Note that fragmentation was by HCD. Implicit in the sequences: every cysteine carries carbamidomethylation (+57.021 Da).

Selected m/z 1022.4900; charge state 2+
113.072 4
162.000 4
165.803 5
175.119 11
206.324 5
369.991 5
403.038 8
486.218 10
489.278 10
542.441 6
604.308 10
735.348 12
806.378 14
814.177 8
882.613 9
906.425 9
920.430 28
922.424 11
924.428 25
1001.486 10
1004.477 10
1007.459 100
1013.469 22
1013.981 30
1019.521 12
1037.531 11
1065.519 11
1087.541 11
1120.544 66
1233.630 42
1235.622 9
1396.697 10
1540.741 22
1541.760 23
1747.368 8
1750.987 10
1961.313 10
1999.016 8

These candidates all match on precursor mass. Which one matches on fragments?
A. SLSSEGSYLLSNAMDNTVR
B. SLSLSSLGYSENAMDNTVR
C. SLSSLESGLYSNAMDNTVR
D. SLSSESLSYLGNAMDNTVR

Answer: A
The counts of b and y ions that match are 14 for A, 7 for B, 9 for C and 8 for D.

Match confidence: high
Fragment matches: 175.12 y1; 486.22 b5-H2O; 489.28 y4; 604.31 y5; 735.35 y6; 806.38 y7; 906.43 b9-H2O; 920.43 y8; 922.42 y17²⁺; 924.43 b9; 1007.46 y9; 1013.47 precursor-H2O²⁺; 1013.98 precursor-NH3²⁺; 1019.52 b10-H2O; 1037.53 b10; 1120.54 y10; 1233.63 y11; 1396.70 y12; 1540.74 y14